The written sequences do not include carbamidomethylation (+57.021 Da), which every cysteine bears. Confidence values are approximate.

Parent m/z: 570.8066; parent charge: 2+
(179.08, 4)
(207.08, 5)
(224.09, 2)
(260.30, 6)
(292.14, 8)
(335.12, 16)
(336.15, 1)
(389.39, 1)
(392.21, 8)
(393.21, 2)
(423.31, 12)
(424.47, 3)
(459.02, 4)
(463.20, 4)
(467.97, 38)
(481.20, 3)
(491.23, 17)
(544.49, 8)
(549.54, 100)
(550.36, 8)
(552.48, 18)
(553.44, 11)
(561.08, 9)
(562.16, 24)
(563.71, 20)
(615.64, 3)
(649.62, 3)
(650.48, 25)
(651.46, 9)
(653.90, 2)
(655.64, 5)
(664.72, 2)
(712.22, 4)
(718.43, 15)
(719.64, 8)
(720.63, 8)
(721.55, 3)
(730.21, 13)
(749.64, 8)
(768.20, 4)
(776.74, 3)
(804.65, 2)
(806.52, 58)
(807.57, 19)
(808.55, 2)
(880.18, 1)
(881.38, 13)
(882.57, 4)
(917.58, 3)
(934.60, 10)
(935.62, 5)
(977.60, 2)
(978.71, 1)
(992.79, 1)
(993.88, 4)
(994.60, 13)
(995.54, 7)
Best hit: (carb)-YQGVNLYIK
Est. probability: 90%
Molecular formula: C53H81N13O15; Monoisotopic mass: 1139.5975 Da; Precursor mass error: +1.0 ppm; Order not fixed by the main ion series: N5-L6
Peaks accounted for:
| m/z | ion |
|---|---|
| 260.30 | y2 |
| 423.31 | y3 |
| 650.48 | y5 |
| 749.64 | y6 |
| 806.52 | y7 |
| 934.60 | y8 |
| 467.97 | y8^2 |
| 207.08 | b1 |
| 335.12 | b2 |
| 392.21 | b3 |
| 491.23 | b4 |
| 718.43 | b6 |
| 881.38 | b7 |
| 994.60 | b8 |
| 917.58 | y8-NH3 |
| 179.08 | a1 |
| 463.20 | a4 |
| 562.16 | prec-H2O^2 |
| 393.21 | b3 M+1 |
| 424.47 | y3 M+1 |
| 651.46 | y5 M+1 |
| 807.57 | y7 M+1 |
| 882.57 | b7 M+1 |
| 935.62 | y8 M+1 |
| 995.54 | b8 M+1 |

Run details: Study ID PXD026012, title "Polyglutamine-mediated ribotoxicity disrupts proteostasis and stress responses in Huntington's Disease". The study covers Homo sapiens and Mus musculus. Conditions of this sample: method: CID, ion trap MS/MS peak list (MaxQuant). The protease here was trypsin. Fragment masses are of low resolution, good to about 0.5 m/z.